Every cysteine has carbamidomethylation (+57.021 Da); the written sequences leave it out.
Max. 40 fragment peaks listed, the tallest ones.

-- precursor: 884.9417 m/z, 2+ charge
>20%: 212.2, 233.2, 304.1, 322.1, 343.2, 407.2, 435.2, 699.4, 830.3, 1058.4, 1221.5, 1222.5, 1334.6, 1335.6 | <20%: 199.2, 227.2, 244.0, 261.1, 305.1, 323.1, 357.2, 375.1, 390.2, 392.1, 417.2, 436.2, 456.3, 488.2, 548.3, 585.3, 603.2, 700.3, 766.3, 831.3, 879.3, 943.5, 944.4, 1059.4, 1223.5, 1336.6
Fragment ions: [(304.1, "b3-H2O"), (322.1, "b3"), (1221.5, "y10"), (1222.5, "y10 13C"), (435.2, "b4"), (1334.6, "y11"), (1335.6, "y11 13C"), (407.2, "a4"), (343.2, "y3"), (212.2, "y2"), (830.3, "y7"), (1058.4, "y9"), (699.4, "y6"), (456.3, "y4"), (943.5, "y8"), (1059.4, "y9 13C"), (585.3, "y5"), (436.2, "b4 13C"), (417.2, "b4-H2O"), (831.3, "y7 13C"), (548.3, "b5"), (944.4, "y8 13C"), (700.3, "y6 13C")]
Top hit: SSFIIYDIMNELMGK(+8) (prob. 99%)
PTMs: a heavy SILAC label on K15 | Matched intensity: 77% | Source protein: Small ribosomal subunit protein mS39 (PTCD3, Q96EY7) | Residues: 389-403 | Neutral mass: 1767.869 Da | Residues whose order the peaks leave open: S1-F3, G14-K15

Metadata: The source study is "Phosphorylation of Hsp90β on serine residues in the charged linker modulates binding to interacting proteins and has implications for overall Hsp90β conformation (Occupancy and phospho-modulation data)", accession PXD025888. Sample: Homo sapiens. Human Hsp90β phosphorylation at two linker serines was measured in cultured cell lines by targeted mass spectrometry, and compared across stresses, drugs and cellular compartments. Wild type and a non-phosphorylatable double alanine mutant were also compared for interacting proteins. Data acquired on Orbitrap Fusion. MS2 resolution: low (0.5 m/z tolerance).